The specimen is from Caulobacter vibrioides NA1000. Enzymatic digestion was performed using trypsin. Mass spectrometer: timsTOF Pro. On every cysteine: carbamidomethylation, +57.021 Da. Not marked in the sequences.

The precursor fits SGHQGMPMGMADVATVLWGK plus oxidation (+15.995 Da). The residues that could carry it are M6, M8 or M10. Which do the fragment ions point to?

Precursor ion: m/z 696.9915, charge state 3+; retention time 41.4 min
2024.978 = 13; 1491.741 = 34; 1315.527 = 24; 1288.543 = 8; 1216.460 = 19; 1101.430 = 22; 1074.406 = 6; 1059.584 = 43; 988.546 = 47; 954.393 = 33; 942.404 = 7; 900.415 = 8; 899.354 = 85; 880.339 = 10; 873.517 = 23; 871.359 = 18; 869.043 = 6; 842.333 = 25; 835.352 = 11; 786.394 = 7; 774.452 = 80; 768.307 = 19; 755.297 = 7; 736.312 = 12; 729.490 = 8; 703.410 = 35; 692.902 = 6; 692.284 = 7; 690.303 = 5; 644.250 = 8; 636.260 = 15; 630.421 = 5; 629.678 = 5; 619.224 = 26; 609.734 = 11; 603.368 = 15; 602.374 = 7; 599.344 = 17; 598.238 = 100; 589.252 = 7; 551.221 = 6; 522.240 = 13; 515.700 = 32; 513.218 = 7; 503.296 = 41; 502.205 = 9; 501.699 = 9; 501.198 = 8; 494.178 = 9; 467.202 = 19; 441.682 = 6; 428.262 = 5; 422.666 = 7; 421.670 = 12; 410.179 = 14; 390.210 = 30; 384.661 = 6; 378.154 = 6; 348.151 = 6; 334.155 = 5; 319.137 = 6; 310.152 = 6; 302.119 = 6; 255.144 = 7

b7++ at 348.151, b6 at 598.238 and y14 at 1491.741 will fit M8 but will not fit M6. For b8++ at 421.670, b8 at 842.333 and b9 at 899.354, M8 gives a match and placement on M10 gives none. Site assignment: M8 (SGHQGMPM[Oxidation]GMADVATVLWGK).

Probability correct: 99%
Interpreted peaks: {"302.119": "int(PM[Oxidation]G)", "348.151": "b7++", "390.210": "y3", "410.179": "b4", "421.670": "b8++", "428.262": "y8-H2O++", "467.202": "b5", "503.296": "y4", "515.700": "b10++", "551.221": "b11++", "598.238": "b6", "602.374": "y5", "619.224": "int(PM[Oxidation]GMAD)", "703.410": "y6", "774.452": "y7", "835.352": "b9-CH4SO", "842.333": "b8", "871.359": "a9", "873.517": "y8", "899.354": "b9", "988.546": "y9", "1059.584": "y10", "1101.430": "b11", "1216.460": "b12", "1315.527": "b13", "1491.741": "y14"}